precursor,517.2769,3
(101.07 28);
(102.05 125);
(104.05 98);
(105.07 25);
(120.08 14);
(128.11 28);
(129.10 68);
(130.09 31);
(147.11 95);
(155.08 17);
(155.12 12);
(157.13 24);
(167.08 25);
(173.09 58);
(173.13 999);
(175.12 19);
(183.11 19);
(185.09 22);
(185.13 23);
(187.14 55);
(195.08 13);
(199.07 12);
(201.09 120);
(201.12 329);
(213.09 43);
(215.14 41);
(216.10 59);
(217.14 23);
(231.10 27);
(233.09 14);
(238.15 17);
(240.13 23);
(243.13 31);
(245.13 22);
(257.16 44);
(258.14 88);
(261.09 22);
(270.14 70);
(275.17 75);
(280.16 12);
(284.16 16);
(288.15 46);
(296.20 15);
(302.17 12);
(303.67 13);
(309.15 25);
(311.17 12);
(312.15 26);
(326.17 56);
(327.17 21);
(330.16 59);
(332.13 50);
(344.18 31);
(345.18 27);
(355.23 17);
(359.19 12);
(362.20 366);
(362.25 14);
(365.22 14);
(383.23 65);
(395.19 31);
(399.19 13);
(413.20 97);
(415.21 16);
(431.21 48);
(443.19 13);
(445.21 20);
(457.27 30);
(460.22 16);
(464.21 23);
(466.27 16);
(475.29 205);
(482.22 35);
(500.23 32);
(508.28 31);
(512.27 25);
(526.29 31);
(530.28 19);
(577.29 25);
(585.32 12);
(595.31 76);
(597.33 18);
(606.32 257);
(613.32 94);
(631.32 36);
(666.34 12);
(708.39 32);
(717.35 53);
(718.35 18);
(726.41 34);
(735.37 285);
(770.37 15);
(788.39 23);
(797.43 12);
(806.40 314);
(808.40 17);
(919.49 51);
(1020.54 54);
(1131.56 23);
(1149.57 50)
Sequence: SLSIETLAEMLSQK
Posterior probability: 99%
Theoretical neutral mass: 1548.8069 Da
Mass error: +1.3 ppm
Share of listed intensity explained: 83%
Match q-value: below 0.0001
Neutral mass: 1548.809 Da
Fragment matches: 173.13 a2 | 362.20 y3 | 201.12 b2 | 806.40 y7 | 735.37 y6 | 606.32 y5 | 475.29 y4 | 102.05 imm E | 201.09 AE internal | 104.05 imm M | 147.11 y1 | 613.32 b6-18 | 258.14 y2-17 | 275.17 y2 | 270.14 b3-18 | 129.10 y1-18 | 383.23 b4-18 | 330.16 SIE internal | 216.10 SQ internal | 173.09 y3-17^2+ | 187.14 TL-28 internal | 1020.54 y9 | 717.35 y6-18 | 919.49 y8 | 1149.57 y10 | 332.13 AEM internal | 431.21 SIET internal | 288.15 b3 | 257.16 y2-18 | 213.09 ET-18 internal | 215.14 TL internal | 631.32 b6 | 395.19 y7-17^2+ | 130.09 y1-17 | 243.13 IE internal | 457.27 y4-18 | 101.07 imm Q | 345.18 y3-17 | 231.10 ET internal | 312.15 SIE-18 internal | 512.27 b5-18 | 157.13 LA-28 internal | 185.13 LA internal | 1131.56 y10-18 | 788.39 y7-18 | 217.14 ML-28 internal | 261.09 EM internal | 245.13 ML internal | 445.21 LAEM internal | 183.11 b2-18 | 530.28 b5 | 718.35 y6-17 | 238.15 y4^2+ | 460.22 MLSQ internal | 233.09 EM-28 internal | 303.67 y5^2+ | 797.43 b8-18 | 359.19 y6-18^2+

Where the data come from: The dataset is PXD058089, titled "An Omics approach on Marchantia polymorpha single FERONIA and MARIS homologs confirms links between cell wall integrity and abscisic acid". Taxonomy: Marchantia polymorpha. Experimental condition: run type: fraction series; material: thallus with rhizoids; pooled conditions: Tak-1, Tak-2, Mpfer-1, Mpmri-1; extract: strong cation exchange fractionation; fraction: SCX fraction 8. Digestion of the proteins employed trypsin. Setup: Q Exactive Plus, HCD.